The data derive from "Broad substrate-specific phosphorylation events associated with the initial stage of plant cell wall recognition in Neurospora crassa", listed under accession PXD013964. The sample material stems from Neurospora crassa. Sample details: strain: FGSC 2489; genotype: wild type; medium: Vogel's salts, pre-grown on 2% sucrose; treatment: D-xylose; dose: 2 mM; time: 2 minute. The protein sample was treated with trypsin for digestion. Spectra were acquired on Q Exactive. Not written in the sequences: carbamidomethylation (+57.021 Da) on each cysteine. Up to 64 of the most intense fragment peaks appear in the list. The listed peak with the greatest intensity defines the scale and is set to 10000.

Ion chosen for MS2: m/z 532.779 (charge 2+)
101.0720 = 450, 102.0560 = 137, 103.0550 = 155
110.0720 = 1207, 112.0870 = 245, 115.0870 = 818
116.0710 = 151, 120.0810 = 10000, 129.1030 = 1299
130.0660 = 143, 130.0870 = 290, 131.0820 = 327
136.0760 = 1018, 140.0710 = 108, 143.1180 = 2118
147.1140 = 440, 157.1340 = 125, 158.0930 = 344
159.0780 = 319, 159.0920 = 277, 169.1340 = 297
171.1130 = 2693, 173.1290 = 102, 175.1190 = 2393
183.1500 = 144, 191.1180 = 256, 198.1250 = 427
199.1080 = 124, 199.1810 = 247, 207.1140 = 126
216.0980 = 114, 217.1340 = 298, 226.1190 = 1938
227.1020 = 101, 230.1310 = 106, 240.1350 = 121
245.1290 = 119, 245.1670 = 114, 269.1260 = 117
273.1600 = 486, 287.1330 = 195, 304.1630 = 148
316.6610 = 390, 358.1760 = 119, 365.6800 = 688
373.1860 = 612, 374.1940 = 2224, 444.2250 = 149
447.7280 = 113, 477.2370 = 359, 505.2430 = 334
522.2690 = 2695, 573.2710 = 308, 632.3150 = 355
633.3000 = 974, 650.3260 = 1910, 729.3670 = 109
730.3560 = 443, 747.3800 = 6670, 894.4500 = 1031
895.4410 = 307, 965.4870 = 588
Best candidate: VAFPQFAER - 99%
Molecular formula: C50H73N13O13 | Monoisotopic mass: 1063.5451 Da | Share of listed intensity explained: 81% | Backbone bonds with an ion: 7 of 8 | Organism: Neurospora crassa | Observed mass: 1063.543 Da | Order taken from the database: F6-A7
Peak annotations: imm(Q) = 101.0720, imm(E) = 102.0560, imm(R-NH3) = 112.0870, imm(F) = 120.0810, a2 = 143.1180, y1-NH3 = 158.0930, b2 = 171.1130, y1 = 175.1190, int PQ-CO = 198.1250, int FP-CO = 217.1340, int PQ = 226.1190, int FP = 245.1290, y2-NH3 = 287.1330, y2 = 304.1630, y5-H2O(2+) = 316.6610, y3-NH3 = 358.1760, y6-NH3(2+) = 365.6800, int FPQ = 373.1860, y6(2+) = 374.1940, int AFPQ = 444.2250, y7(2+) = 447.7280, y4-NH3 = 505.2430, y4 = 522.2690, int PQFAE = 573.2710, y5-H2O = 632.3150, y5-NH3 = 633.3000, y5 = 650.3260, y6-H2O = 729.3670, y6-NH3 = 730.3560, y6 = 747.3800, y7 = 894.4500, y8 = 965.4870